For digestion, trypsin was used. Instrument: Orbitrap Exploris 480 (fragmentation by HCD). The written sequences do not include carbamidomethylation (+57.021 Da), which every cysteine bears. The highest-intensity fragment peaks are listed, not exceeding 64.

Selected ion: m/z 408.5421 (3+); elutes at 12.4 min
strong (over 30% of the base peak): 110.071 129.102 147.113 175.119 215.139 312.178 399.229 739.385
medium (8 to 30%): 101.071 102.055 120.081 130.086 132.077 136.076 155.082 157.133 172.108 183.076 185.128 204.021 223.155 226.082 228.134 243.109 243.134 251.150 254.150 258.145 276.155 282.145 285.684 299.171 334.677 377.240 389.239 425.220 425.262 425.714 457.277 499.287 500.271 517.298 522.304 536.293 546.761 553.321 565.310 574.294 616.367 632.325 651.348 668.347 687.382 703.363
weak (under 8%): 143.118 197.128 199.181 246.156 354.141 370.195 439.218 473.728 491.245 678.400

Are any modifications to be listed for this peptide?
None.

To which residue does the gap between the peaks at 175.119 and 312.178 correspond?
The peaks are 137.059 apart, matching histidine (H) with residue mass 137.059.

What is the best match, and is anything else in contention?
LENQADQIHR
Estimated confidence: 99%

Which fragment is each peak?
101.071 [immonium Q] | 102.055 [immonium E] | 110.071 [immonium H] | 175.119 [y1] | 215.139 [a2] | 243.134 [b2] | 312.178 [y2] | 334.677 [y5++] | 370.195 [y6++] | 425.220 [y7-H2O++] | 425.262 [y3] | 425.714 [y7-NH3++] | 491.245 [y8++] | 536.293 [y4-NH3] | 546.761 [y9-H2O++] | 553.321 [y4] | 668.347 [y5] | 739.385 [y6]

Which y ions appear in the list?
y1, y2, y3, y4, y5, y6 and y8.

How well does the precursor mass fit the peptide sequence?
Error -0.8 ppm vs. calculated m/z 408.5424.

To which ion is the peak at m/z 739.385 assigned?
The peak at m/z 739.385 is the ion y6, which here means the last 6 residues (ADQIHR), charge 1+.